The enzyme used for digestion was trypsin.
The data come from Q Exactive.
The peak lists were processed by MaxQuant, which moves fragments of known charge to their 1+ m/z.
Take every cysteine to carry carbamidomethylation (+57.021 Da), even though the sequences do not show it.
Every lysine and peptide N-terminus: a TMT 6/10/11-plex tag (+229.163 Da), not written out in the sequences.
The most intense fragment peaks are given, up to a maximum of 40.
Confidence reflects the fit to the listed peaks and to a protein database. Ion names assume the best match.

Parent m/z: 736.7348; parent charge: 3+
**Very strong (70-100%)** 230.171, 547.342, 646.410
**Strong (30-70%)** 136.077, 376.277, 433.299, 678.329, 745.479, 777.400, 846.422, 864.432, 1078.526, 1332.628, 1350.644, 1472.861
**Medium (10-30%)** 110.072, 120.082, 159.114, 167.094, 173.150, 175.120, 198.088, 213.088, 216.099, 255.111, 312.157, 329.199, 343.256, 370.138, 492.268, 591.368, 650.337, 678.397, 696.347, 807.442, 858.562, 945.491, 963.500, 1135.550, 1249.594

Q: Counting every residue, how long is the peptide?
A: 17 residues long.

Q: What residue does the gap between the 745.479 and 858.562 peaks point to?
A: Taking the difference yields 113.083, in agreement with leucine or isoleucine (L/I), residue mass 113.084.

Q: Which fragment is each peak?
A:
376.277 y1 +K
433.299 y2 +G
547.342 y3 +N
646.410 y4 +V
745.479 y5 +V
858.562 y6 +L
492.268 b2 +FD
678.329 b4 +GE
777.400 b5 +V
864.432 b6 +S
963.500 b7 +V
1078.526 b8 +D
1135.550 b9 +G
1249.594 b10 +N
1350.644 b11 +T
846.422 b6-H2O
945.491 b7-H2O
1332.628 b11-H2O
650.337 a4
198.088 internal NT-H2O
216.099 internal NT
120.082 Imm-F
230.171 tag ion

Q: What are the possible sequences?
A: FDGEVSVDGNTLVVNGK, 99%